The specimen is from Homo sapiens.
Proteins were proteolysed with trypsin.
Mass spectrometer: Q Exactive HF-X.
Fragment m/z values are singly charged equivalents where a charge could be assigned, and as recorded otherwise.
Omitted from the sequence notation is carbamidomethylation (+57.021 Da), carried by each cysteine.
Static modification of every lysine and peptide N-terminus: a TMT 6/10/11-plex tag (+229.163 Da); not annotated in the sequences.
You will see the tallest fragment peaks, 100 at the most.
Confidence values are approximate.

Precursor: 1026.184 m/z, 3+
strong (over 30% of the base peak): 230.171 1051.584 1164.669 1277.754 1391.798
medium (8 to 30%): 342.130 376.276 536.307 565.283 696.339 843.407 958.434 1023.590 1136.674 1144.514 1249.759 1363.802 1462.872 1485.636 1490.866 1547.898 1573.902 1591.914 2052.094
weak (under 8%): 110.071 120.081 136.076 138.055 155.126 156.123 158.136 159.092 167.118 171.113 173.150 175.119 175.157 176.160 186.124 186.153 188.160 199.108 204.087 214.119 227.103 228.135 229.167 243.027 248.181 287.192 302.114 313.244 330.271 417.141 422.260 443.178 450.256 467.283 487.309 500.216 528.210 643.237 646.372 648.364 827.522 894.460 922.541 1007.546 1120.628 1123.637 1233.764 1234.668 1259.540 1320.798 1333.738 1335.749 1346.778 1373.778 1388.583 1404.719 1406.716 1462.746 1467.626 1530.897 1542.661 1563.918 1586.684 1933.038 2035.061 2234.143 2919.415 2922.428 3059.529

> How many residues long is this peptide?
Peptide length = 19 residues.

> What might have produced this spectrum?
{"GYDKELLNVTPEDWDFCCK": "confident"}

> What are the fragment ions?
376.276 → y1
536.307 → y2
696.339 → y3
843.407 → y4
958.434 → y5
1144.514 → y6
1259.540 → y7
1388.583 → y8
1485.636 → y9
1586.684 → y10
287.192 → b1
450.256 → b2
565.283 → b3
922.541 → b4
1051.584 → b5
1164.669 → b6
1277.754 → b7
1391.798 → b8
1490.866 → b9
1591.914 → b10
1933.038 → b13
2234.143 → b15
1467.626 → y9-H2O
1373.778 → b8-H2O
1573.902 → b10-H2O
422.260 → a2
1023.590 → a5
1136.674 → a6
1249.759 → a7
1363.802 → a8
1462.872 → a9
1563.918 → a10
171.113 → TP-CO internal
186.124 → NV-CO internal
199.108 → TP internal
214.119 → NV internal
227.103 → PE internal
228.135 → LN internal
302.114 → DW internal
342.130 → PED internal
417.141 → DWD internal
443.178 → TPED internal
487.309 → KE internal
528.210 → PEDW internal
643.237 → PEDWD internal
120.081 → Imm-F
136.076 → Imm-Y
159.092 → Imm-W
230.171 → tag ion

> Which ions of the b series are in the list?
b1, b2, b3, b4, b5, b6, b7, b8, b9, b10, b13 and b15.

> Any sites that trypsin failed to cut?
The missed-cleavage count is 1, with no cut after K4.